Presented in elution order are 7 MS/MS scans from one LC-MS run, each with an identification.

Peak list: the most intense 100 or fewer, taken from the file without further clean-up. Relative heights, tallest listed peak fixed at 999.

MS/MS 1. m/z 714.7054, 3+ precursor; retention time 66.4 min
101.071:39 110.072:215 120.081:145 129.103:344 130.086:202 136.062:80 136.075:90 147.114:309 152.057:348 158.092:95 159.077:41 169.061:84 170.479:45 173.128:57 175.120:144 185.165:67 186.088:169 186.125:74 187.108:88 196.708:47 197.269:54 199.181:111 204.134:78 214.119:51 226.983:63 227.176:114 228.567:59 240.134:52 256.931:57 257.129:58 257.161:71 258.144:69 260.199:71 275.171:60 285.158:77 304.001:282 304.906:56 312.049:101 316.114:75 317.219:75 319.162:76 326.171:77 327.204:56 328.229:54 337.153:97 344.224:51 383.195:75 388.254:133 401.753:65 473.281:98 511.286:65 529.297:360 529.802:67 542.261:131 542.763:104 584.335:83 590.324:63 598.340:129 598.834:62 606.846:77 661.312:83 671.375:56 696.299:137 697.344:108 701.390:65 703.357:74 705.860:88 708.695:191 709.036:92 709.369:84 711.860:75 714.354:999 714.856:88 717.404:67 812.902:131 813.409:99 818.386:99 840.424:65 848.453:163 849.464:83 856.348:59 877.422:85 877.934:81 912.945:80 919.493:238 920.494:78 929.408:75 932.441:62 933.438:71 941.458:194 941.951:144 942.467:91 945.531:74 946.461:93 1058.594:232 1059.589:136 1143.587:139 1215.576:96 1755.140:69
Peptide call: RGFKVELLDHQDGEEAGIK with an M+1 precursor
Est. probability: 99%
Also possible: none found
Peak annotations:
  101.071 immonium Q
  110.072 immonium H
  120.081 immonium F
  129.103 y(1)-H2O
  130.086 y(1)-NH3
  147.114 y(1)
  260.199 y(2)
  316.114 internal GEE
  317.219 y(3)
  388.254 y(4)
  542.261 y(10)^2
  542.763 y(10)^2 13C
  598.340 b(10)^2
  703.357 y(7)
  708.695 parent-NH3^3
  717.404 b(6)
  812.902 b(14)^2
  813.409 b(14)^2 13C
  818.386 y(8)
  877.422 b(15)^2
  912.945 b(16)^2
  929.408 y(9)-NH3
  932.441 b(17)-H2O^2
  941.458 b(17)^2
  941.951 b(17)^2 13C
  946.461 y(9)
  1058.594 b(9)
  1059.589 b(9) 13C

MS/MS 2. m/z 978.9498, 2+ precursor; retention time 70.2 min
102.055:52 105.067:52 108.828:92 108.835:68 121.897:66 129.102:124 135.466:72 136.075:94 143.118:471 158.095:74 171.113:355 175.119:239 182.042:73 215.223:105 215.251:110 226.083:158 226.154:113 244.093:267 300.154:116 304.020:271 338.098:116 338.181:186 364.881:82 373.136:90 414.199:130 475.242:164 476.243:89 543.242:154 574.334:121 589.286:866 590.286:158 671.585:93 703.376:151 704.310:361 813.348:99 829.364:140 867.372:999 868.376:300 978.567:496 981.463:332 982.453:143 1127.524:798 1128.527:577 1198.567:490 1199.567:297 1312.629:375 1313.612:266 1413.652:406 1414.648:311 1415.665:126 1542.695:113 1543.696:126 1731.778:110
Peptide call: AVENETNAFIYDNHYR with an M+1 precursor
Est. probability: 99%
Also possible: none found
Peak annotations:
  102.055 immonium E
  136.075 immonium Y
  143.118 a(2)
  158.095 y(1)-NH3
  171.113 b(2)
  175.119 y(1)
  226.083 internal EN-H2O
  244.093 internal EN
  300.154 b(3)
  338.181 y(2)
  373.136 internal ENE
  414.199 b(4)
  475.242 y(3)
  476.243 y(3) 13C
  543.242 b(5)
  589.286 y(4)
  590.286 y(4) 13C
  704.310 y(5)
  829.364 b(8)
  867.372 y(6)
  868.376 y(6) 13C
  1127.524 y(8)
  1128.527 y(8) 13C
  1198.567 y(9)
  1199.567 y(9) 13C
  1413.652 y(11)
  1414.648 y(11) 13C
  1542.695 y(12)
  1543.696 y(12) 13C

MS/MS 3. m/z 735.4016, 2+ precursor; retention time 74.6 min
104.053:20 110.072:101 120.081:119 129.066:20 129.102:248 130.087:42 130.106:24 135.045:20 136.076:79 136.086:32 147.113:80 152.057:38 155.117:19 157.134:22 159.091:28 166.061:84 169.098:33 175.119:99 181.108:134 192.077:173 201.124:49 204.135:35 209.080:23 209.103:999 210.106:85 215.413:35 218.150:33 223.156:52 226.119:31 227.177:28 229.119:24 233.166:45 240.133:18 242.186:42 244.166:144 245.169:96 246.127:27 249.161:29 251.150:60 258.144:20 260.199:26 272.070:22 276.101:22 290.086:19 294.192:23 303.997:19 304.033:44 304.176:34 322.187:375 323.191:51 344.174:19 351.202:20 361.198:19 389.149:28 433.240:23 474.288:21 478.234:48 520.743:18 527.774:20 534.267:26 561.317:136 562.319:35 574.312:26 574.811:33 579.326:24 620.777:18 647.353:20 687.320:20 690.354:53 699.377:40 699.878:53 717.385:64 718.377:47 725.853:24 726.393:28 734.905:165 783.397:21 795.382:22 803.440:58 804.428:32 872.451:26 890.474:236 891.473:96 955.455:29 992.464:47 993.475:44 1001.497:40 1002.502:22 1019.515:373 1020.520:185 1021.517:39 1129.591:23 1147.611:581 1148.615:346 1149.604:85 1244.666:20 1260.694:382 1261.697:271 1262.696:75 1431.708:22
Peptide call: AHIKESLESLWR with an M+1 precursor
Est. probability: 99%
Also possible: none found
Peak annotations:
  110.072 immonium H
  159.091 immonium W
  175.119 y(1)
  181.108 a(2)
  201.124 internal SL
  209.103 b(2)
  210.106 b(2) 13C
  223.156 internal HI-CO
  240.133 internal KE-H2O
  242.186 internal IK
  251.150 internal HI
  258.144 internal KE
  294.192 a(3)
  304.176 b(3)-H2O
  322.187 b(3)
  323.191 b(3) 13C
  344.174 y(2)-NH3
  361.198 y(2)
  474.288 y(3)
  561.317 y(4)
  562.319 y(4) 13C
  574.312 y(9)^2
  574.811 y(9)^2 13C
  579.326 b(5)
  690.354 y(5)
  699.377 y(11)^2
  699.878 y(11)^2 13C
  726.393 parent-NH3^2
  803.440 y(6)
  890.474 y(7)
  891.473 y(7) 13C
  1001.497 y(8)-H2O
  1002.502 y(8)-H2O 13C
  1019.515 y(8)
  1020.520 y(8) 13C
  1021.517 y(8) 13C2
  1129.591 y(9)-H2O
  1147.611 y(9)
  1148.615 y(9) 13C
  1260.694 y(10)
  1261.697 y(10) 13C
  1262.696 y(10) 13C2

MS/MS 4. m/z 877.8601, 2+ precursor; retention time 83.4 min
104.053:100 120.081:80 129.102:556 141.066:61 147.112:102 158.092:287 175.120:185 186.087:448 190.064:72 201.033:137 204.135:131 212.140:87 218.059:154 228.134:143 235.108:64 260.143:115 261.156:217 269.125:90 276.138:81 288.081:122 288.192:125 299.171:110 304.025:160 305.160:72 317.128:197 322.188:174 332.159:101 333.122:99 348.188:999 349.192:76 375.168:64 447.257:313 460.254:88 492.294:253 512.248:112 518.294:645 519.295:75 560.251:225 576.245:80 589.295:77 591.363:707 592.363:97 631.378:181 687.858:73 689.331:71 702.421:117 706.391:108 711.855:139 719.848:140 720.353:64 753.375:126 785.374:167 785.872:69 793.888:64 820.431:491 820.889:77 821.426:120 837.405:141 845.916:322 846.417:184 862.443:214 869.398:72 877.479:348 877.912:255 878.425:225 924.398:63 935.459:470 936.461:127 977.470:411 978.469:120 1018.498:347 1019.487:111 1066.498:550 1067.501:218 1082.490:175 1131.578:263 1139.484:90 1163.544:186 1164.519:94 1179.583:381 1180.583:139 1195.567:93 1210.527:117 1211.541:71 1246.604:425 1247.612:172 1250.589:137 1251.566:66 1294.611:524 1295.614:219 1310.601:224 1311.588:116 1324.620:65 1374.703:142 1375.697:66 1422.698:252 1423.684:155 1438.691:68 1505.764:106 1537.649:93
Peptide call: GC[+57.0215]N[+0.9840]GDSWDC[+57.0215]AIAVSGGK
Est. probability: 90%
Also possible: none found
Peak annotations:
  129.102 y(1)-H2O
  147.112 y(1)
  190.064 a(2)
  204.135 y(2)
  218.059 b(2)
  261.156 y(3)
  288.081 internal N[+0.9840]GD
  348.188 y(4)
  349.192 y(4) 13C
  447.257 y(5)
  518.294 y(6)
  519.295 y(6) 13C
  631.378 y(7)
  702.421 y(8)
  862.443 y(9)
  977.470 y(10)
  978.469 y(10) 13C
  1163.544 y(11)
  1250.589 y(12)
  1537.649 y(15)

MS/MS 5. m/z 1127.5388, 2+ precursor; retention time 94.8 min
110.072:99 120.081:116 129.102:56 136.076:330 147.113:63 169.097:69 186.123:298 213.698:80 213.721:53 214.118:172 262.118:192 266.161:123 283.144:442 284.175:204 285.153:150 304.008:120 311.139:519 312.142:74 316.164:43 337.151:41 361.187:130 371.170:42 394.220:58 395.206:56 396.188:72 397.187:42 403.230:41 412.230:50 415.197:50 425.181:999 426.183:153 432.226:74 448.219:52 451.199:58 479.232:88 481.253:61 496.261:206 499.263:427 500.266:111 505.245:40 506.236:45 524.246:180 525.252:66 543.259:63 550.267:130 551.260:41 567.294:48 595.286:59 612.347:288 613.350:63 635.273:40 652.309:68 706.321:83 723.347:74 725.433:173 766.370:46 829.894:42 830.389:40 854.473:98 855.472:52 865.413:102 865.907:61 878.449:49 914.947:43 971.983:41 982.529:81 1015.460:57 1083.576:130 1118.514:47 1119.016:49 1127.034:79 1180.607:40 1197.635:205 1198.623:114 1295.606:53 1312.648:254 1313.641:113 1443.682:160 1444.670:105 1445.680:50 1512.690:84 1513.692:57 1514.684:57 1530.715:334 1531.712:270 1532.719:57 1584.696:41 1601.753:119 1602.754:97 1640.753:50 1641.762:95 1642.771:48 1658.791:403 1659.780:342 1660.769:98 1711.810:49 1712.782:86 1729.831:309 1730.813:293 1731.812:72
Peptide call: YFNVAGASMDNTQELLSQHK with an M+1 precursor
Est. probability: 99%
Also possible: none found
Peak annotations:
  110.072 immonium H
  120.081 immonium F
  129.102 y(1)-H2O
  136.076 immonium Y
  147.113 y(1)
  186.123 internal NV-CO
  214.118 internal NV
  262.118 internal FN
  266.161 y(2)-H2O
  283.144 a(2)
  284.175 y(2)
  311.139 b(2)
  312.142 b(2) 13C
  361.187 internal FNV
  394.220 y(3)-H2O
  395.206 y(3)-NH3
  412.230 y(3)
  425.181 b(3)
  426.183 b(3) 13C
  432.226 internal FNVA
  481.253 y(4)-H2O
  499.263 y(4)
  500.266 y(4) 13C
  506.236 b(4)-H2O
  524.246 b(4)
  525.252 b(4) 13C
  567.294 a(5)
  595.286 b(5)
  612.347 y(5)
  613.350 y(5) 13C
  635.273 b(6)-NH3
  652.309 b(6)
  706.321 b(7)-NH3
  723.347 b(7)
  725.433 y(6)
  829.894 y(15)^2
  830.389 y(15)^2 13C
  854.473 y(7)
  855.472 y(7) 13C
  865.413 y(16)^2
  865.907 y(16)^2 13C
  914.947 y(17)^2
  982.529 y(8)
  1083.576 y(9)
  1118.514 parent-NH3^2
  1119.016 parent-NH3^2 13C
  1127.034 parent^2
  1180.607 y(10)-NH3
  1197.635 y(10)
  1295.606 y(11)-NH3
  1312.648 y(11)
  1313.641 y(11) 13C
  1443.682 y(12)
  1530.715 y(13)
  1531.712 y(13) 13C
  1532.719 y(13) 13C2
  1601.753 y(14)
  1602.754 y(14) 13C
  1640.753 y(15)-H2O
  1641.762 y(15)-NH3
  1642.771 y(15)-NH3 13C
  1658.791 y(15)
  1711.810 y(16)-H2O
  1712.782 y(16)-NH3
  1729.831 y(16)

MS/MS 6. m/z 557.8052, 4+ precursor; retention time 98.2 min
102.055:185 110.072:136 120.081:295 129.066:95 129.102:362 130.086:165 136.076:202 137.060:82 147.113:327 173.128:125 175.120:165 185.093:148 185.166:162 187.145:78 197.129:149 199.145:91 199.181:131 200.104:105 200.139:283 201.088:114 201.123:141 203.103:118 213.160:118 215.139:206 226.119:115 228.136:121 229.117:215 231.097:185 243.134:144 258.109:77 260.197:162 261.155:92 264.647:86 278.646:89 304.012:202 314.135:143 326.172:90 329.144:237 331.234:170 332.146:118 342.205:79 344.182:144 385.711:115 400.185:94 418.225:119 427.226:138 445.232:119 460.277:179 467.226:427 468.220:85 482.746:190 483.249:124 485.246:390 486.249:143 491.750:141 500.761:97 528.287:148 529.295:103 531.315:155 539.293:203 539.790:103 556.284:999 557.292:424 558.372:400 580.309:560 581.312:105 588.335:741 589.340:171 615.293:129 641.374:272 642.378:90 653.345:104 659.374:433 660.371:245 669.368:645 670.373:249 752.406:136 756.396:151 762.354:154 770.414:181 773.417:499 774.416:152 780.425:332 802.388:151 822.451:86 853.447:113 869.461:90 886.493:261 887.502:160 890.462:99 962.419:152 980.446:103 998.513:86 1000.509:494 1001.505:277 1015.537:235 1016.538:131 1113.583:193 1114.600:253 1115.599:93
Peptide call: ARQEAITTELVEINAGAEAIK with an M+1 precursor
Est. probability: 99%
Also possible: none found
Peak annotations:
  102.055 immonium E
  129.066 internal AG
  129.102 y(1)-H2O
  130.086 y(1)-NH3
  147.113 y(1)
  185.093 internal TT-H2O
  185.166 internal LV-CO
  187.145 internal IT-CO
  197.129 internal IT-H2O
  200.104 internal AGA
  200.139 internal IN-CO
  201.088 internal EA
  201.123 internal VE-CO
  203.103 internal TT
  213.160 internal LV
  215.139 internal IT
  228.136 internal IN
  229.117 internal VE
  231.097 internal TE
  243.134 internal EL
  258.109 internal QE
  260.197 y(2)
  278.646 b(5)^2
  314.135 internal TTE-H2O
  326.172 internal TEL-H2O
  329.144 internal QEA
  331.234 y(3)
  332.146 internal TTE
  342.205 internal ELV
  344.182 internal TEL
  385.711 b(7)^2
  427.226 b(8)-H2O^2
  445.232 internal ITTE
  460.277 y(4)
  468.220 b(4)-NH3
  485.246 b(4)
  486.249 b(4) 13C
  491.750 b(9)-H2O^2
  500.761 b(9)^2
  531.315 y(5)
  539.790 y(20)^4
  588.335 y(6)
  589.340 y(6) 13C
  641.374 a(6)
  642.378 a(6) 13C
  659.374 y(7)
  660.371 y(7) 13C
  669.368 b(6)
  670.373 b(6) 13C
  752.406 b(7)-H2O
  756.396 y(8)-NH3
  770.414 b(7)
  773.417 y(8)
  774.416 y(8) 13C
  853.447 b(8)-H2O
  869.461 y(9)-NH3
  886.493 y(9)
  887.502 y(9) 13C
  998.513 y(10)-NH3
  1000.509 b(9)
  1001.505 b(9) 13C
  1015.537 y(10)
  1016.538 y(10) 13C
  1113.583 b(10)
  1114.600 y(11)
  1115.599 y(11) 13C

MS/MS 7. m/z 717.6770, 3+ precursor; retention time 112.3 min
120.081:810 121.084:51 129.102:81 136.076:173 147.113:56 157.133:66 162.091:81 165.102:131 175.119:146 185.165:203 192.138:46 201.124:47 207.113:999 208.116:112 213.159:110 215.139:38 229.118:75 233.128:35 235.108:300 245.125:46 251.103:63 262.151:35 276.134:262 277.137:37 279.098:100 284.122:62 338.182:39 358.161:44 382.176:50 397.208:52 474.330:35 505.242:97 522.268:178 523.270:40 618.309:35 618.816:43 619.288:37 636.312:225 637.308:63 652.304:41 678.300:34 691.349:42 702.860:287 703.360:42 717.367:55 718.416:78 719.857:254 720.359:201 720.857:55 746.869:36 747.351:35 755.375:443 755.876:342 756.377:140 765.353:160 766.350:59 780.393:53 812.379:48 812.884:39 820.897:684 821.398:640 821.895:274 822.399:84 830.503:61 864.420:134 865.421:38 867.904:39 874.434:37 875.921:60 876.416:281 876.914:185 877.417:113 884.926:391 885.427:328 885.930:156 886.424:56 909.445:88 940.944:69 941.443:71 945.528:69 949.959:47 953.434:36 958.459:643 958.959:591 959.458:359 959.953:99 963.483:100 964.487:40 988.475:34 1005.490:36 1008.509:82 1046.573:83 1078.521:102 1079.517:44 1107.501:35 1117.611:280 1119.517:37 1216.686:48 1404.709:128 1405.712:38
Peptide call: SFFQMAGFRDVVENPYSR with an M+1 precursor
Est. probability: 99%
Also possible: none found
Peak annotations:
  120.081 immonium F
  121.084 immonium F 13C
  136.076 immonium Y
  175.119 y(1)
  201.124 internal VE-CO
  207.113 a(2)
  208.116 a(2) 13C
  229.118 internal VE
  235.108 b(2)
  245.125 y(2)-NH3
  251.103 internal YS
  262.151 y(2)
  276.134 internal FQ
  277.137 internal FQ 13C
  382.176 b(3)
  505.242 y(4)-NH3
  522.268 y(4)
  523.270 y(4) 13C
  619.288 y(5)-NH3
  636.312 y(5)
  691.349 y(11)^2
  719.857 y(12)^2
  720.359 y(12)^2 13C
  720.857 y(12)^2 13C2
  746.869 y(13)-NH3^2
  755.375 y(13)^2
  755.876 y(13)^2 13C
  756.377 y(13)^2 13C2
  765.353 y(6)
  766.350 y(6) 13C
  812.379 y(14)-NH3^2
  812.884 y(14)-NH3^2 13C
  820.897 y(14)^2
  821.398 y(14)^2 13C
  821.895 y(14)^2 13C2
  822.399 y(14)^2 13C3
  864.420 y(7)
  865.421 y(7) 13C
  875.921 y(15)-H2O^2
  876.416 y(15)-NH3^2
  876.914 y(15)-NH3^2 13C
  877.417 y(15)-NH3^2 13C2
  884.926 y(15)^2
  885.427 y(15)^2 13C
  885.930 y(15)^2 13C2
  886.424 y(15)^2 13C3
  958.459 y(16)^2
  958.959 y(16)^2 13C
  959.458 y(16)^2 13C2
  959.953 y(16)^2 13C3
  963.483 y(8)
  964.487 y(8) 13C
  1078.521 y(9)
  1079.517 y(9) 13C

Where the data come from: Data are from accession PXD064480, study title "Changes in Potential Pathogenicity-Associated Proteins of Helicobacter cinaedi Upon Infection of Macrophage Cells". The sample material stems from Helicobacter cinaedi CCUG 18818 = ATCC BAA-847. Protein cleavage by trypsin. Acquisition was done on Q Exactive HF.